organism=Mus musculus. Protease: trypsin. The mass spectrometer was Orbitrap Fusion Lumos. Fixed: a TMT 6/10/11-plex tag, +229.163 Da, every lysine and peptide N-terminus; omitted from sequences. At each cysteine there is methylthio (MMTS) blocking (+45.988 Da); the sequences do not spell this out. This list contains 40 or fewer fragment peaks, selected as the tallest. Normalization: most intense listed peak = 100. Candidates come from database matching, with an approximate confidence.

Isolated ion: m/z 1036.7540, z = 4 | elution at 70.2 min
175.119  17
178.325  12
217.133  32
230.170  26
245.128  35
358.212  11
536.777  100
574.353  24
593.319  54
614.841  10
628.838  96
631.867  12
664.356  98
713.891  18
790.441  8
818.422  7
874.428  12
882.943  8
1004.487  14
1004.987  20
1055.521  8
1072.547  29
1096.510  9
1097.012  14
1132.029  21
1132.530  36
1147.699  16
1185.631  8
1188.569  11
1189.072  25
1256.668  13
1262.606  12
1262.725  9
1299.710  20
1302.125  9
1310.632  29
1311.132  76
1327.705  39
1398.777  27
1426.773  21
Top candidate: IRAEEEDLAAVPFLAS(ph)DNEEEEDDKGSTGSLIR (90%)
Mods: phosphorylation on S16
Molecular formula: C167[13C]8H282N43[15N]2O68P
Error: -1.7 ppm
Matched intensity: 96%
Bonds covered: 12 of 32
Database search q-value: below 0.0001
Observed mass: 4142.987 Da
Peak assignments: 175.119 -> y1 | 217.133 -> internal PF-CO | 230.170 -> intact tag | 245.128 -> internal PF | 358.212 -> y7-H2O²⁺ | 536.777 -> b7²⁺ | 574.353 -> y9²⁺ | 593.319 -> b8²⁺ | 628.838 -> b9²⁺ | 631.867 -> y10²⁺ | 664.356 -> b10²⁺ | 713.891 -> b11²⁺ | 790.441 -> y8 | 818.422 -> y13²⁺ | 874.428 -> y14-NH3²⁺ | 882.943 -> y14²⁺ | 1004.487 -> y16²⁺ | 1004.987 -> y16²⁺ isotope | 1055.521 -> b7-NH3 | 1072.547 -> b7 | 1096.510 -> y18-H3PO4²⁺ | 1097.012 -> y18-H3PO4²⁺ isotope | 1132.029 -> y19-H3PO4²⁺ | 1132.530 -> y19-H3PO4²⁺ isotope | 1147.699 -> y9 | 1185.631 -> b8 | 1188.569 -> y20-H3PO4²⁺ | 1189.072 -> y20-H3PO4²⁺ isotope | 1256.668 -> b9 | 1262.725 -> y10 | 1299.710 -> a10 | 1310.632 -> y22-H3PO4²⁺ | 1311.132 -> y22-H3PO4²⁺ isotope | 1327.705 -> b10 | 1398.777 -> a11 | 1426.773 -> b11